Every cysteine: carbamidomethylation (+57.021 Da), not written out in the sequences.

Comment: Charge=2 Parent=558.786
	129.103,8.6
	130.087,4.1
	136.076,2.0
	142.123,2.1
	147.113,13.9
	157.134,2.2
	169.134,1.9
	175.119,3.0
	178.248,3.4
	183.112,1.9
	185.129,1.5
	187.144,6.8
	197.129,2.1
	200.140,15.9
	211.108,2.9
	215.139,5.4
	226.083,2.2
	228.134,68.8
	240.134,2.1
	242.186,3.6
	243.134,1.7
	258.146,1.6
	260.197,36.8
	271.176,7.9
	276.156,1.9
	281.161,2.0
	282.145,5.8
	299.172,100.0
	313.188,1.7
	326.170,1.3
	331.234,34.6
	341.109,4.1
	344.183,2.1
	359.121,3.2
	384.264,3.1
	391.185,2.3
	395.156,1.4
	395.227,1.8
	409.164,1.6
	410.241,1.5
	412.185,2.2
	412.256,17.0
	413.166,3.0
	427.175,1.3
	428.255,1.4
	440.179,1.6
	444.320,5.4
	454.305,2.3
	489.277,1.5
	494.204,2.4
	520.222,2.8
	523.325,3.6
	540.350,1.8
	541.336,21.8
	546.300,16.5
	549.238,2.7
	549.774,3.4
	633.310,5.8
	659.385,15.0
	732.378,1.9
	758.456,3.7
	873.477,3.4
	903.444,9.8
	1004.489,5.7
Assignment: Q[Deamidated]NDVLGTVNR 0.50; or QN[Deamidated]DVLGTVNR 0.40
Neutral mass: 1115.557 Da
Marked peaks for the first candidate:
y1	175.119
b2-H2O	226.083
b3-H2O	341.109
b3	359.121
b4-H2O	440.179
y4	489.277
y5	546.300
y6	659.385
y7	758.456
y8	873.477

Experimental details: Origin (species): Moorella thermoacetica ATCC 39073. Experimental condition: strain: ATCC 39073. Proteins were proteolysed with trypsin. Instrument used: Orbitrap Fusion Lumos. Fragmentation used: HCD.